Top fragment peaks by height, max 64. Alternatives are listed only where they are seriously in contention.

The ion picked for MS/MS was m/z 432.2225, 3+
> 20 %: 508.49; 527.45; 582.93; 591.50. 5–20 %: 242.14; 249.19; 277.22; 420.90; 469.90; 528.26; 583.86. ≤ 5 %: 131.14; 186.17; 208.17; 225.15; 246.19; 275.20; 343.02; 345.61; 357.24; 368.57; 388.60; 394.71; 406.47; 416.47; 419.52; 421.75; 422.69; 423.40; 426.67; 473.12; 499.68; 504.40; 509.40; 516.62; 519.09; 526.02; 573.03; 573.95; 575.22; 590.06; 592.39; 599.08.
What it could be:
#1 LQDTFWSNRK (firm)
Precursor mass error: -0.7 ppm | Intensity explained: 46% | Backbone bonds with an ion: 5 of 9 | Protein's organism: Trypanosoma brucei | Measured neutral mass: 1293.646 Da | Order not shown by the fragments: F5-W6, S7-K10
Matched peaks:
* 504.40 = y4
* 419.52 = y6²⁺
* 469.90 = y7²⁺
* 527.45 = y8²⁺
* 591.50 = y9²⁺
* 242.14 = b2

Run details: Sample origin: Trypanosoma brucei brucei TREU927. The peptides result from digestion with trypsin. Which instrument? LTQ Orbitrap Elite. Fragments were measured at unit resolution, so match them within 0.5 m/z.